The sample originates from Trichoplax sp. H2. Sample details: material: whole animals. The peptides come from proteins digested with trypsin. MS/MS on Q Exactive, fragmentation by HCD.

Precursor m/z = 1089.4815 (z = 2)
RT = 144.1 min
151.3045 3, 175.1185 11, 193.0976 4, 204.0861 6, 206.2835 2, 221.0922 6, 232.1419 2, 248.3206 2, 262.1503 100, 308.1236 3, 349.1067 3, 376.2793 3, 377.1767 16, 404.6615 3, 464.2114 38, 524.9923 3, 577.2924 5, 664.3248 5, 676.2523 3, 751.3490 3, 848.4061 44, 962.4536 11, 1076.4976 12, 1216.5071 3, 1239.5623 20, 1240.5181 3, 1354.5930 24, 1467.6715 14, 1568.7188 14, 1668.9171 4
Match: GYSSSQTLDYNNPSSISN[Deamidated]SR (0.99)
Precursor mass error: -1.1 ppm; Cleavages seen: 16 of 19; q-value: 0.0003; Order not fixed by the main ion series: G1-Y2, S4-Q6
Annotation: 175.1185 -> y(1) | 193.0976 -> a(2) | 221.0922 -> b(2) | 262.1503 -> y(2) | 308.1236 -> b(3) | 377.1767 -> y(3) | 464.2114 -> y(4) | 577.2924 -> y(5) | 664.3248 -> y(6) | 751.3490 -> y(7) | 848.4061 -> y(8) | 962.4536 -> y(9) | 1076.4976 -> y(10) | 1216.5071 -> b(11) | 1239.5623 -> y(11) | 1354.5930 -> y(12) | 1467.6715 -> y(13) | 1568.7188 -> y(14)